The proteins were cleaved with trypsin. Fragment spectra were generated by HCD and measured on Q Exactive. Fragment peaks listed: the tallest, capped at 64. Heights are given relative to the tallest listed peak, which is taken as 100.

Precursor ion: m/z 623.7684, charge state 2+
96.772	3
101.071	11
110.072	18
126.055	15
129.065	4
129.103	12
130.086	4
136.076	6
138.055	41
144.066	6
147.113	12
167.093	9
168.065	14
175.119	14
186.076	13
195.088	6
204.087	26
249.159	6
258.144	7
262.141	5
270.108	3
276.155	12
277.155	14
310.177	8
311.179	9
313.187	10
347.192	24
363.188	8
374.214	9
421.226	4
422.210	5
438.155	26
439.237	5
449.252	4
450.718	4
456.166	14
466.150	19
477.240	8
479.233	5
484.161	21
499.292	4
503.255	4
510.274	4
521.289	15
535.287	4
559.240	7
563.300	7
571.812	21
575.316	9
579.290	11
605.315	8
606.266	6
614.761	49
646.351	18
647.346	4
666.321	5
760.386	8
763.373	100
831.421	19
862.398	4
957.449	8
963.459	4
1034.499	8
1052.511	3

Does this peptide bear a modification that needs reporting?
Yes. Modification(s): carbamidomethylation on C2.

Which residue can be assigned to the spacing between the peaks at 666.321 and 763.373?
The residue mass of proline (P) is 97.053, which matches the gap of 97.052.

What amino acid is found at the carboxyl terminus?
Arginine [R].

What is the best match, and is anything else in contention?
EC[Carbamidomethyl]GHPYEAGAR
Confidence in the match: 99%

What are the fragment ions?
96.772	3 ?
101.071	11 ?
110.072	18 imm(H)
126.055	15 ?
129.065	4 ?
129.103	12 ?
130.086	4 ?
136.076	6 imm(Y)
138.055	41 ?
144.066	6 ?
147.113	12 ?
167.093	9 ?
168.065	14 ?
175.119	14 y1+
186.076	13 ?
195.088	6 ?
204.087	26 ?
249.159	6 ?
258.144	7 ?
262.141	5 ?
270.108	3 ?
276.155	12 ?
277.155	14 ?
310.177	8 ?
311.179	9 ?
313.187	10 ?
347.192	24 ?
363.188	8 ?
374.214	9 y4+
421.226	4 ?
422.210	5 ?
438.155	26 ?
439.237	5 ?
449.252	4 ?
450.718	4 y8++
456.166	14 a4+
466.150	19 b4-H2O+
477.240	8 ?
479.233	5 y9++
484.161	21 b4+
499.292	4 ?
503.255	4 y5+
510.274	4 ?
521.289	15 ?
535.287	4 ?
559.240	7 y10++
563.300	7 ?
571.812	21 ?
575.316	9 ?
579.290	11 ?
605.315	8 ?
606.266	6 ?
614.761	49 parent-H2O++
646.351	18 ?
647.346	4 ?
666.321	5 y6+
760.386	8 ?
763.373	100 y7+
831.421	19 ?
862.398	4 ?
957.449	8 y9+
963.459	4 ?
1034.499	8 ?
1052.511	3 ?